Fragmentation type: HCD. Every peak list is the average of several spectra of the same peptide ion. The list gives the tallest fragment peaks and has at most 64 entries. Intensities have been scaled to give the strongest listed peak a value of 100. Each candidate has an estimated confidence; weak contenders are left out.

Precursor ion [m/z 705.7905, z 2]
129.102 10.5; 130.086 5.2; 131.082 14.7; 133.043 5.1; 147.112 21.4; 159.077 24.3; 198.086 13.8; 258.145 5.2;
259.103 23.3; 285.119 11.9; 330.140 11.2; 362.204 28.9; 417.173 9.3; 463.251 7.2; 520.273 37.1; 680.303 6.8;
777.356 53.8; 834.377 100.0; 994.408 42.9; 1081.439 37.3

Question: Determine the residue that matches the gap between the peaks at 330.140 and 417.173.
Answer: Gap of 87.033 observed, consistent with residue mass 87.032 for serine (S).

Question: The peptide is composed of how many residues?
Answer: A total of 14 residues.

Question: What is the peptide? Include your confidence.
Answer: ASGNSC[+57.0215]GPC[+57.0215]GTSQK
Assignment confidence: 99%

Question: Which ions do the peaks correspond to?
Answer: y1 = 147.112 | y3 = 362.204 | y4 = 463.251 | y5 = 520.273 | y6 = 680.303 | y7 = 777.356 | y8 = 834.377 | y9 = 994.408 | y10 = 1081.439 | b2 = 159.077 | b4 = 330.140 | b5 = 417.173 | y1-H2O = 129.102 | y1-NH3 = 130.086 | y2-NH3 = 258.145 | b3-H2O = 198.086 | a2 = 131.082 | int SGN = 259.103 | Imm-C(cam) = 133.043